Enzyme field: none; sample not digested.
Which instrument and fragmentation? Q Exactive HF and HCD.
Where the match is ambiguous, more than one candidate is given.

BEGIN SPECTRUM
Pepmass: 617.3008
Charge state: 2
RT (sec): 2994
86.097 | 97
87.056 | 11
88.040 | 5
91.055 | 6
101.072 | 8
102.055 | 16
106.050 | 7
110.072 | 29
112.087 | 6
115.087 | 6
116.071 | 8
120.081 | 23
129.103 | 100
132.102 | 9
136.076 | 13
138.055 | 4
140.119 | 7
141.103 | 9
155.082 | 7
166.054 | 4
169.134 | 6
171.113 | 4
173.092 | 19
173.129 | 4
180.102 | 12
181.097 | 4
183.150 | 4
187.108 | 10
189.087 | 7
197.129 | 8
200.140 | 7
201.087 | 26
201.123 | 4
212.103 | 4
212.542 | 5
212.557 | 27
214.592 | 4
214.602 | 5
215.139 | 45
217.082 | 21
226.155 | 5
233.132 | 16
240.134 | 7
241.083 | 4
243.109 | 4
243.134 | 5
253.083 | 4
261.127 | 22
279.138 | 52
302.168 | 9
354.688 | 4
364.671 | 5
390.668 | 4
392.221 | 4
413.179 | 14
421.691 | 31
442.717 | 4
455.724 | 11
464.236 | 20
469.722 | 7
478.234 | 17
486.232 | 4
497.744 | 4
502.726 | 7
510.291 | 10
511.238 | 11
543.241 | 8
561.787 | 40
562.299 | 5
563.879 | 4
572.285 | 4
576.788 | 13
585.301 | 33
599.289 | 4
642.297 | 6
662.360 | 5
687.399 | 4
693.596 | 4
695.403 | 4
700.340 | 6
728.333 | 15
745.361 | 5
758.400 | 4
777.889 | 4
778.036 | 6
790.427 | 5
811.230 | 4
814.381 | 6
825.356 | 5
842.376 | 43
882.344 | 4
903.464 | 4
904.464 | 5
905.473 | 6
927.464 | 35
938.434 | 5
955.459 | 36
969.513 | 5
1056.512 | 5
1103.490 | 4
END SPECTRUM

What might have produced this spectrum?
AEERNQNLM(+15.99)L (99%)

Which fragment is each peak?
ion	m/z
y1 +L	132.102
y2 +M(+15.99)	279.138
y3 +L	392.221
y7	904.464
b2 +AE	201.087
b4 +ER	486.232
b6 +NQ	728.333
b6^2	364.671
b7 +N	842.376
b7^2	421.691
b8 +L	955.459
b8^2	478.234
y2-64	215.139
y2-18	261.127
y8-64	969.513
b7-17	825.356
b7-17^2	413.179
b8-17	938.434
b8-17^2	469.722
b9-17^2	543.241
a2	173.092
a6	700.340
a7	814.381
a8	927.464
precursor-64^2	585.301
Imm-L/I	86.097
Imm-N	87.056
Imm-Q	101.072
Imm-E	102.055
Imm-R-17	112.087

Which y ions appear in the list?
y1, y2, y3 and y7.

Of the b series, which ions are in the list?
b2, b4, b6, b7 and b8.